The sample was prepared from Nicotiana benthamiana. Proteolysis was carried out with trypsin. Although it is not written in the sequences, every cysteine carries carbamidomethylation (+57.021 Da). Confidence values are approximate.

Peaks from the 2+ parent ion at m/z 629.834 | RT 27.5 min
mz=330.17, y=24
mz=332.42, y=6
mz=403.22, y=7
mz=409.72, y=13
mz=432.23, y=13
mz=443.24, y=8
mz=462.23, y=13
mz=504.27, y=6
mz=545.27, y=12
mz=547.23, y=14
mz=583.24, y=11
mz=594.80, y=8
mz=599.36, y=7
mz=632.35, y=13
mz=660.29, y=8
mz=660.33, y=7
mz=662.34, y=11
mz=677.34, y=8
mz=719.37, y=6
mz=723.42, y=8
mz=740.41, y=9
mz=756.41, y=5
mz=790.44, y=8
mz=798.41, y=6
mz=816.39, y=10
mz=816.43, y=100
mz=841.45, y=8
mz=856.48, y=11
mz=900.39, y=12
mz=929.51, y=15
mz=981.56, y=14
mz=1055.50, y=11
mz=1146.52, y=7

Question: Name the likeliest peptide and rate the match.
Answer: SELLPSLGATDR
Confidence in the match: 0.99

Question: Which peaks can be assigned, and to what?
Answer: 330.17 (b3); 443.24 (b4); 462.23 (y4); 632.35 (y6); 719.37 (y7); 740.41 (b7); 798.41 (y8-H2O); 816.43 (y8); 929.51 (y9)

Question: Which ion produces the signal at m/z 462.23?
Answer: Identity of m/z 462.23: y4 - the last 4 residues (ATDR), charge 1+.